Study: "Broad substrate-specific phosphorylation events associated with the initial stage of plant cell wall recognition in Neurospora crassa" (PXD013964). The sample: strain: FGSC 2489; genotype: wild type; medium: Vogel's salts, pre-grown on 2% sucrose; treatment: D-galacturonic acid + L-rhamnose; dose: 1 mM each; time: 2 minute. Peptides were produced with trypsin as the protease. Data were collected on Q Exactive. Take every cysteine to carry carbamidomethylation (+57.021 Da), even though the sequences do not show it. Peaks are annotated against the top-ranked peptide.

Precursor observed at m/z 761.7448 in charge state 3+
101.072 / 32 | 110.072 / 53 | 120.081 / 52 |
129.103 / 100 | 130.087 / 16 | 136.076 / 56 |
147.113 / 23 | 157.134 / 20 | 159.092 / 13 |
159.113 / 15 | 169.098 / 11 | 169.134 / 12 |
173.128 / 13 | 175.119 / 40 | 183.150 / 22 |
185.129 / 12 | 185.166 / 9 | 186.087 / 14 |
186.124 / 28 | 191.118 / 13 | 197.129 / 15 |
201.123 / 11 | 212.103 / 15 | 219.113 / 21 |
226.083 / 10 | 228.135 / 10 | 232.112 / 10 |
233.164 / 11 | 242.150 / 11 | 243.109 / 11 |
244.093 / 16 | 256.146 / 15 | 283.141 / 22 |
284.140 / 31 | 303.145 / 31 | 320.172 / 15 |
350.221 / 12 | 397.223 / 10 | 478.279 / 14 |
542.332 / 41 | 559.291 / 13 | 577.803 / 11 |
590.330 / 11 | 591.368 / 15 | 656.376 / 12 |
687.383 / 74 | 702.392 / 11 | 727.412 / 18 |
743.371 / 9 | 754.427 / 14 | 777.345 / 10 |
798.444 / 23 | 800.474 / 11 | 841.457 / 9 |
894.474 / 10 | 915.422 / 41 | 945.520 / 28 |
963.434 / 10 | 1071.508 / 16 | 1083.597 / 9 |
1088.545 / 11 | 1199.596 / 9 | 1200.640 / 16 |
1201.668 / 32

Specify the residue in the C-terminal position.
Residue: lysine (K).

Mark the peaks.
y(1) 147.113; y(5) 542.332; y(6) 656.376; y(7) 727.412; y(8) 798.444; y(9) 945.520; b(3) 350.221; b(4) 478.279; b(5) 591.368; b(6) 754.427; b(7) 841.457; b(10)(2+) 577.803; y(1)-18 129.103; y(1)-17 130.087; a(2) 185.166; int ANP 283.141; immonium Q 101.072; immonium H 110.072; immonium F 120.081; immonium Y 136.076

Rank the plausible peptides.
LVHQLYSANQALFAANPNALK 99%

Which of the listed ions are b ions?
b3, b4, b5, b6, b7 and b10.

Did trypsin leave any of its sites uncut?
No, none.

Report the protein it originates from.
Karyopherin Kap123 (NCU05650, Q7S610), residues 1069 to 1089.

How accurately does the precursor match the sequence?
With a calculated m/z of 761.7463, the error comes to -2.0 ppm.